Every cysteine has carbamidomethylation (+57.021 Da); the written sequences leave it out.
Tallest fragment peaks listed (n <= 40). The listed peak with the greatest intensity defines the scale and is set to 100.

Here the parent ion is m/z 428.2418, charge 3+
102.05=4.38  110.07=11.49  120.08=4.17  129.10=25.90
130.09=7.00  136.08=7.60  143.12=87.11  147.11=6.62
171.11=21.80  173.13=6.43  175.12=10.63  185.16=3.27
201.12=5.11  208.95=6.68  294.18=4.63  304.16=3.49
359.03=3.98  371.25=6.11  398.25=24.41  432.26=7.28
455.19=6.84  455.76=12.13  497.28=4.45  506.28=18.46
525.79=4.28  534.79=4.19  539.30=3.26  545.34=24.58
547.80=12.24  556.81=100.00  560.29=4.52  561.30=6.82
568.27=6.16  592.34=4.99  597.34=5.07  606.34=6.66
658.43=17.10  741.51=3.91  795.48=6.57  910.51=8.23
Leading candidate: AVTTDHILKER
Confidence: secure, 99%
Modified residues: none
Chemical formula: C55H95N17O18
Theoretical neutral mass: 1281.7041 Da
Precursor error: -0.4 ppm
Precursor neutral mass: 1281.704 Da
Marked peaks:
102.05	E immonium
110.07	H immonium
143.12	a2
171.11	b2
173.13	internal VT-CO
175.12	y1
201.12	internal VT
304.16	y2
398.25	y6++
432.26	y3
455.19	internal TTDH
455.76	y7++
497.28	y8-H2O++
506.28	y8++
545.34	y4
547.80	y9-H2O++
556.81	y9++
597.34	y10-H2O++
606.34	y10++
658.43	y5
795.48	y6
910.51	y7

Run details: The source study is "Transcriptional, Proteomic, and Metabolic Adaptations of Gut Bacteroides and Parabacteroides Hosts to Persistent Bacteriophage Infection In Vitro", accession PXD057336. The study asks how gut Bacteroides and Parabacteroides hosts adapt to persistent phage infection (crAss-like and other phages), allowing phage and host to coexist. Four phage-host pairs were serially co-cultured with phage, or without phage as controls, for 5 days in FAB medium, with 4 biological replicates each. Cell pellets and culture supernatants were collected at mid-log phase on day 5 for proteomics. enzyme=trypsin. These are HCD spectra acquired on Orbitrap Exploris 480.